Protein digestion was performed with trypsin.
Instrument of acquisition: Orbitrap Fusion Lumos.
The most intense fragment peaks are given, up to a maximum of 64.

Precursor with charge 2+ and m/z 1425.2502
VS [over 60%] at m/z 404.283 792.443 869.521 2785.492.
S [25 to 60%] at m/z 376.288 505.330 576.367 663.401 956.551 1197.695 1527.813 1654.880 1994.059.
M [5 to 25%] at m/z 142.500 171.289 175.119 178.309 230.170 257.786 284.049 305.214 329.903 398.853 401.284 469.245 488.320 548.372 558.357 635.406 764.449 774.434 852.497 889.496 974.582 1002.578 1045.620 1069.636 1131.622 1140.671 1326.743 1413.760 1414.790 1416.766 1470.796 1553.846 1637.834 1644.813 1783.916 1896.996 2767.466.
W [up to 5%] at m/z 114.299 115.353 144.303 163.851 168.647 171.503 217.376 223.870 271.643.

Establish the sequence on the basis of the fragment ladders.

In neutral form, the 2+ precursor at m/z 1425.2502 has a mass of 2848.486 Da.

y series, C-terminal residue first, counted from water plus a proton (19.018):
y1 175.119: +156.101 = R
y3 401.284: +226.165 = a gap consistent with L/I + L/I
y4 488.320: +87.036 = S
y? 869.521: +381.201 = a gap, left open
y? 956.551: +87.030 = S
y? 1069.636: +113.085 = L/I
y? 1140.671: +71.035 = A
y? 1197.695: +57.024 = G
y? 1326.743: +129.048 = E
y? 1413.760: +87.017 = S
y? 1470.796: +57.036 = G
Subtracting the last y ion from MH+: 1378.70 = a gap, left open

b ladder, read from the N-terminal end, beginning with a proton (1.007):
b1 404.283: +403.276 = V with the terminal +304.21
b2 505.330: +101.047 = T
b3 576.367: +71.037 = A
b4 663.401: +87.034 = S
b5 792.443: +129.042 = E
b6 889.496: +97.053 = P
b7 1002.578: +113.082 = L/I
b8 1131.622: +129.044 = E

b 1131.622 plus y 1470.796 differs from the neutral mass plus two protons by 248.08 = a gap that may be M(+15.99) + T (this step gives no order)

These singly charged ions give only part of the sequence: (tmtpro)-VTASEPLE<gap 248.08>GSEGALS<gap 381.201>S<gap 226.165>R. I and L are not distinguished.

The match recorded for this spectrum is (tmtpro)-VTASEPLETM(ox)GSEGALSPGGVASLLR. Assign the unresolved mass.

The gap of 248.08 is TM(ox), calculated 248.083.
The gap of 381.201 is PGGVA, calculated 381.201.
The gap of 226.165 is LL, calculated 226.168.
Its calculated mass is 2848.481 Da, and the precursor gives 2848.486.

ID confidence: confident, 99%
Identified fragments:
y1 175.119
whole tag 305.214
a1 376.288
y3 401.284
b1 404.283
y4 488.320
b2 505.330
a3 548.372
b3-H2O 558.357
b3 576.367
a4 635.406
b4 663.401
a5 764.449
b5-H2O 774.434
b5 792.443
y9-NH3 852.497
y9 869.521
b6 889.496
y10 956.551
a7 974.582
b7 1002.578
y11 1069.636
b8 1131.622
y12 1140.671
y13 1197.695
y14 1326.743
y15 1413.760
y16 1470.796
y18-CH4SO 1654.880
y19-CH4SO 1783.916
y20-CH4SO 1896.996
y21-CH4SO 1994.059